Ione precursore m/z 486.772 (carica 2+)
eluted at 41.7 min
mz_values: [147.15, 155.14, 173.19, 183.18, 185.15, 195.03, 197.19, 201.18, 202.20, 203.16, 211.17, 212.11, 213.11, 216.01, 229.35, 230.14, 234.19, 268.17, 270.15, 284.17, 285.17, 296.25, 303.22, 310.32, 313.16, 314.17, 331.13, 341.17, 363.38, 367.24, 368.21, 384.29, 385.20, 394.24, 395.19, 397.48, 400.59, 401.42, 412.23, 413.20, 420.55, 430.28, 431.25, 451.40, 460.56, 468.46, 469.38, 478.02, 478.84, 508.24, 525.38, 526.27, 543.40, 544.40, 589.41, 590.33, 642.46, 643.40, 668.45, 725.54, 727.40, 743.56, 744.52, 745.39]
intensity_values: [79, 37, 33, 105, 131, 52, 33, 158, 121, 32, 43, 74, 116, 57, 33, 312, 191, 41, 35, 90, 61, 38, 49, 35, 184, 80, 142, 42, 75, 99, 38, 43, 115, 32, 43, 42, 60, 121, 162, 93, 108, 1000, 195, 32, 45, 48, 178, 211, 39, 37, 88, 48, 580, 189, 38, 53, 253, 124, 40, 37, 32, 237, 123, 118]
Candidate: DNTVIPVSK
Match confidence: 0.99
Modifications: none
Chemical formula: C42H73N11O15
Matched intensity: 61%
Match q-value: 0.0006
Annotated peaks: y1+ 147.15; b2-H2O+ 212.11; b2-NH3+ 213.11; b2+ 230.14; y2+ 234.19; a3+ 303.22; b3-H2O+ 313.16; b3+ 331.13; b4-H2O+ 412.23; y4+ 430.28; y4+ iso1 431.25; prec-H2O++ 478.02; y5-H2O+ or b5-H2O+ 525.38; y5+ 543.40; y5+ iso1 544.40; y6+ 642.46; y6+ iso1 643.40; y7-H2O+ 725.54; y7+ 743.56; y7+ iso1 744.52

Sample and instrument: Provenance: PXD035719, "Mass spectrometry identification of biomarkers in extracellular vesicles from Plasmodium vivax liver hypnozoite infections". Conditions of this sample: material: plasma extracellular vesicles. The digesting enzyme was trypsin. Mass spectrometer: Orbitrap Fusion Lumos. Fragmentation method: HCD. Fragments were measured at unit resolution, so match them within 0.5 m/z.